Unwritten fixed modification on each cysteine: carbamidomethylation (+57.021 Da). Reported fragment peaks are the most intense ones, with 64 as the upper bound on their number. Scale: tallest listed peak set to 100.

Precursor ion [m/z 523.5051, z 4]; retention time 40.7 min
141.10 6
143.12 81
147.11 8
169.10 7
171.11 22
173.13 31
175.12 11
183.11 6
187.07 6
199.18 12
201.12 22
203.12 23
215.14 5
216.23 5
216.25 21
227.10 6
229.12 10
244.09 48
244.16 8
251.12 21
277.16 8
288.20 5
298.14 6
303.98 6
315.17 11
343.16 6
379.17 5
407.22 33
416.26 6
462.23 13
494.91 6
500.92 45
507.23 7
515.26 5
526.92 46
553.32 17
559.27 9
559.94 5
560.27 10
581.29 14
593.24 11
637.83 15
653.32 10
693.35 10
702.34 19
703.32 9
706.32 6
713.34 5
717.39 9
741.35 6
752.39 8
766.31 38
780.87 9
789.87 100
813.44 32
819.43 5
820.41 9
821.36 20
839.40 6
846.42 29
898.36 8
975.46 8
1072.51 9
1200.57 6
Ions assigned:
- y1, 175.12
- y2, 288.20
- y3, 416.26
- y4, 553.32
- y4++, 277.16
- y6, 813.44
- y6++, 407.22
- y9, 1072.51
- y10, 1200.57
- y13++, 741.35
- y14++, 789.87
- y14+++, 526.92
- y15++, 839.40
- y15+++, 559.94
- b2, 171.11
- y14-H2O++, 780.87
- a2, 143.12
- internal GGE, 244.09
- internal GGEV, 343.16
- internal PGSH, 379.17
- internal PGSHQ, 507.23
Assignment: GLGGEVPGSHQGSDPYHQLR
How sure: 99%
Molecular formula: C89H135N29O30; Monoisotopic mass: 2089.9930 Da; Precursor mass error: -0.8 ppm; Matched intensity: 46%; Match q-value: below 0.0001; Source protein: Transmembrane protein 205 (TMEM205, Q32L10); Taxon: Bos taurus; Residues whose order the peaks leave open: G1-L2, G3-E5, G8-H10, G12-D14, P15-Y16

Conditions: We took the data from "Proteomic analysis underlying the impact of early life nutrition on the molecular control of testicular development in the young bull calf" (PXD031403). The sample was prepared from Bos taurus. Holstein bull calves were fed a high or moderate plane of nutrition for the first 12 weeks of life. Testes parenchyma proteomes were compared to see how early life nutrition affects testicular development. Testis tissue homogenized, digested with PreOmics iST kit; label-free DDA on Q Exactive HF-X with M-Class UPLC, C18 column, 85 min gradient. Conditions of this sample: material: testes parenchyma. Protein cleavage by trypsin. The fragments were produced by HCD.